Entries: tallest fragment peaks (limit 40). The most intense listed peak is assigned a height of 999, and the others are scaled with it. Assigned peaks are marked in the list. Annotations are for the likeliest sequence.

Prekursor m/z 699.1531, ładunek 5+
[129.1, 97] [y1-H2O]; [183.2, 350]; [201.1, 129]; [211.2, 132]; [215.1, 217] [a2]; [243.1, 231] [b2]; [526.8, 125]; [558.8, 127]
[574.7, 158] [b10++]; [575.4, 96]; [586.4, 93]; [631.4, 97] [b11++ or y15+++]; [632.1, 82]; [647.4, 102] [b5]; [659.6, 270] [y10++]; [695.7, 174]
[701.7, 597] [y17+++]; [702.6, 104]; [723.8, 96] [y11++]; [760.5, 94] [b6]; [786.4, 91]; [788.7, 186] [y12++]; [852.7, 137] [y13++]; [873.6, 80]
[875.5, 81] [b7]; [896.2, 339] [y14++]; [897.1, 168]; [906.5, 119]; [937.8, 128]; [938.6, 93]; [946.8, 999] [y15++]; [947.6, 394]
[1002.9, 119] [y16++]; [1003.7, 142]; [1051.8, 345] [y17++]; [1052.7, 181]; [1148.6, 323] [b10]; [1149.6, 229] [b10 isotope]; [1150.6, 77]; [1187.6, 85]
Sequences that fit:
- LEIKYIDSADLEPITSQEEPVRYHEAW(+3.99)QK - 0.75
Precursor neutral mass: 3490.729 Da

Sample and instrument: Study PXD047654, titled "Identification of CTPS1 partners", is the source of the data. The sample was taken from Homo sapiens. Proteins were proteolysed with trypsin. Spectra were acquired by HCD fragmentation; the instrument was Orbitrap Fusion. The fragment scans are low resolution (about ±0.5 m/z).